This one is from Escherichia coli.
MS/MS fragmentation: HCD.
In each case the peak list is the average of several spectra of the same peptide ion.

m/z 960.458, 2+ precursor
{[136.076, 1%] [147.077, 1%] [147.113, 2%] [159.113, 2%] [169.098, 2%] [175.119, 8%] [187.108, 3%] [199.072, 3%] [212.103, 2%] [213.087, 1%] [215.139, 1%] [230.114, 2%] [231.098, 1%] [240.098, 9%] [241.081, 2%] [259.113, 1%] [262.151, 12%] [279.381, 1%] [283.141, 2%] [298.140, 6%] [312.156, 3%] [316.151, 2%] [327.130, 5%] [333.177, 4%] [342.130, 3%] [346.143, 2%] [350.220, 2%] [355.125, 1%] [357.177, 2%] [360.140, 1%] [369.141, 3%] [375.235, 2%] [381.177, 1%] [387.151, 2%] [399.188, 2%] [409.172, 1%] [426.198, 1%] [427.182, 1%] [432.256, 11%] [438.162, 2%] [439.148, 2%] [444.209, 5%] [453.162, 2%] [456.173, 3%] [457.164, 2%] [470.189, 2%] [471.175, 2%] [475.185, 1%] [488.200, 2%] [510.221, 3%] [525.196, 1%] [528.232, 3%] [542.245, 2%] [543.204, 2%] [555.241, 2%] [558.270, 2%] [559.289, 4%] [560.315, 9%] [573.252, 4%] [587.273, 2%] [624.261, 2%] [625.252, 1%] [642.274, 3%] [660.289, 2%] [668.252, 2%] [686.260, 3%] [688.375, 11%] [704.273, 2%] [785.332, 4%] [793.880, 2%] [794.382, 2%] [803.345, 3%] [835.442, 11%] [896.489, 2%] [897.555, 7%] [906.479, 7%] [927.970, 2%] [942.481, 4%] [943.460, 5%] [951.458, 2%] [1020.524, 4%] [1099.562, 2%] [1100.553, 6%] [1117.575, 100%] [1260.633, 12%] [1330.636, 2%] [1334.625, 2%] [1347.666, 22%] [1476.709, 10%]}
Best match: VSEQESE[Methyl]PNAFQQGISR
Estimated confidence: 99%
PTMs: methylation on E7
Theoretical neutral mass: 1918.9021 Da
Backbone bonds with an ion: 15 of 16
Protein match: Magnesium-transporting ATPase, P-type 1 (mgtA, P0ABB8)
Organism: Escherichia coli
Fragment assignments: 159.11 [a_2] | 169.10 [b_2-H2O] | 175.12 [y_1] | 187.11 [b_2] | 212.10 [internal PN] | 213.09 [internal SE[Methyl]-H2O] | 231.10 [internal SE[Methyl]] | 262.15 [y_2] | 283.14 [internal PNA] | 298.14 [b_3-H2O] | 316.15 [b_3] | 342.13 [internal ESE[Methyl]-H2O] | 360.14 [internal ESE[Methyl]] | 369.14 [internal EQE-H2O] | 375.24 [y_3] | 387.15 [internal EQE] | 426.20 [b_4-H2O] | 427.18 [b_4-NH3] | 432.26 [y_4] | 444.21 [b_4] | 488.20 [internal QESE[Methyl]] | 555.24 [b_5-H2O] | 558.27 [internal PNAFQ] | 559.29 [y_10(2+)] | 560.32 [y_5] | 573.25 [b_5] | 642.27 [b_6-H2O] | 660.29 [b_6] | 688.38 [y_6] | 785.33 [b_7-H2O] | 793.88 [y_14-H2O(2+)] | 794.38 [y_14-H2O(2+) isotope] | 803.35 [b_7] | 835.44 [y_7] | 906.48 [y_8] | 951.46 [prec-H2O(2+)] | 1020.52 [y_9] | 1099.56 [y_10-H2O] | 1100.55 [y_10-NH3] | 1117.58 [y_10] | 1260.63 [y_11] | 1330.64 [y_12-NH3] | 1347.67 [y_12] | 1476.71 [y_13]